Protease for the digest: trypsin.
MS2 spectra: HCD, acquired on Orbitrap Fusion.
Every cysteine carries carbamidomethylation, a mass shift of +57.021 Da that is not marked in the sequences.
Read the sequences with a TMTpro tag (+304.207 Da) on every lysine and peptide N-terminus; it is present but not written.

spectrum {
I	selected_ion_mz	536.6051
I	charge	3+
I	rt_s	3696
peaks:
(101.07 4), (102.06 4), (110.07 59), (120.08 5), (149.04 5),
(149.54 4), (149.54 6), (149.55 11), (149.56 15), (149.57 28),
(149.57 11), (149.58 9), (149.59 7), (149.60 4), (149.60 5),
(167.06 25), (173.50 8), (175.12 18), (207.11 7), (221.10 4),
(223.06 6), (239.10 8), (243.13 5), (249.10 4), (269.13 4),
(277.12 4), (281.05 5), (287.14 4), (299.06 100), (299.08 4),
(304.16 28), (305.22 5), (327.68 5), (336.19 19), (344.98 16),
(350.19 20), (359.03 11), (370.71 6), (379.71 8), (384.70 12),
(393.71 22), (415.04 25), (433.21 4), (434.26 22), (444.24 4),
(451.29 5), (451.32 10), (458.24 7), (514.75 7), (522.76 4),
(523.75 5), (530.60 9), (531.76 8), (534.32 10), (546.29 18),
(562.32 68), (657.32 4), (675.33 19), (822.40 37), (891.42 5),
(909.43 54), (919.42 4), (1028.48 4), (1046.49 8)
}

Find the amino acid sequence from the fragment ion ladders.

Precursor at m/z 536.6051 and 3+, hence neutral mass 1606.793 Da.

Take water plus a proton (19.018) as the start and read the y series from the C-terminus:
y1 175.12: +156.10 = R
y2 304.16: +129.04 = E
y3 433.21: +129.05 = E
y4 546.29: +113.08 = L/I
y5 675.33: +129.04 = E
y6 822.40: +147.07 = F
y7 909.43: +87.03 = S
y8 1046.49: +137.06 = H
Between the last y ion and the whole peptide (MH+): 561.31 = maybe A + W, or E + Q, after taking off the terminal +304.21; order not shown

From the N-terminus, the b series, with one proton (1.007) as its origin:
b1 434.26: +433.25 = E with the terminal +304.21
b2 562.32: +128.06 = Q

Peptide: EQHSFELEER | calculated mass: 1606.791 Da. Caveat: nothing in these steps tells L from I.

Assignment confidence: high
Identified fragments:
y1: 175.12
y2: 304.16
y3: 433.21
y4: 546.29
y5: 675.33
y6: 822.40
y7: 909.43
y8: 1046.49
y8++: 523.75
b1: 434.26
b2: 562.32
b3++: 350.19
b4++: 393.71
b6++: 531.76
y2-NH3: 287.14
y5-H2O: 657.32
y7-H2O: 891.42
y8-H2O: 1028.48
y8-H2O++: 514.75
b4-H2O++: 384.70
b5-H2O++: 458.24
b6-H2O++: 522.76
a2: 534.32
precursor-H2O+++: 530.60
int. EL: 243.13
int. FE: 277.12
Q immonium: 101.07
E immonium: 102.06
H immonium: 110.07
F immonium: 120.08
tag ion: 305.22